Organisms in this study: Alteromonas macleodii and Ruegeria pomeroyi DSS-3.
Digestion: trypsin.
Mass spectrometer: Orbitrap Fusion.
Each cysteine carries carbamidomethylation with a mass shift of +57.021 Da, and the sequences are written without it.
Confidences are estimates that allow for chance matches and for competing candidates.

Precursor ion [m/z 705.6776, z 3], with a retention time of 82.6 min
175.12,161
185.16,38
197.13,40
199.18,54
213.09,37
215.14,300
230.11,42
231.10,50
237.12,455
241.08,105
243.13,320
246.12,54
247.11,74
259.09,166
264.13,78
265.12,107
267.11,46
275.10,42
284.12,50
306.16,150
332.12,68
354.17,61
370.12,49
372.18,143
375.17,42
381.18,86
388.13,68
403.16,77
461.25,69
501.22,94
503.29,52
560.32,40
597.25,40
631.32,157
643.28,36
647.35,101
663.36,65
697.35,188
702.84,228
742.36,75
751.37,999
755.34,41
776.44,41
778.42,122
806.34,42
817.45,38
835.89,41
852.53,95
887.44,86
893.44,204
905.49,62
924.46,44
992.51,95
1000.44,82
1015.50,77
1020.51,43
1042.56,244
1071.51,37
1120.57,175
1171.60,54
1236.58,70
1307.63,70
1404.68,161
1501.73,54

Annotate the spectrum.
175.12: y1, 215.14: a2, 230.11: int TQ, 231.10: int EE-28, 241.08: int EE-18, 243.13: b2, 259.09: int EE, 284.12: int PAD, 354.17: b3-18, 370.12: int EEE-18, 372.18: b3, 381.18: int PPAD, 388.13: int EEE, 501.22: b4, 597.25: int PPADTD, 663.36: y5, 702.84: y12^2, 742.36: y13-18^2, 751.37: y13^2, 776.44: y6, 905.49: y7, 1020.51: y8, 1236.58: y10, 1307.63: y11, 1404.68: y12, 1501.73: y13

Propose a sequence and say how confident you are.
LEEELPPADTDELTQMKR, 99%
Probable second peptide in the scan: TYYTAGFHEPGAGLSVATNR [z=3] - 265.12: b2, 461.25: y4, 560.32: y5, 647.35: y6, 817.45: y8, 1042.56: y11, 1171.60: y12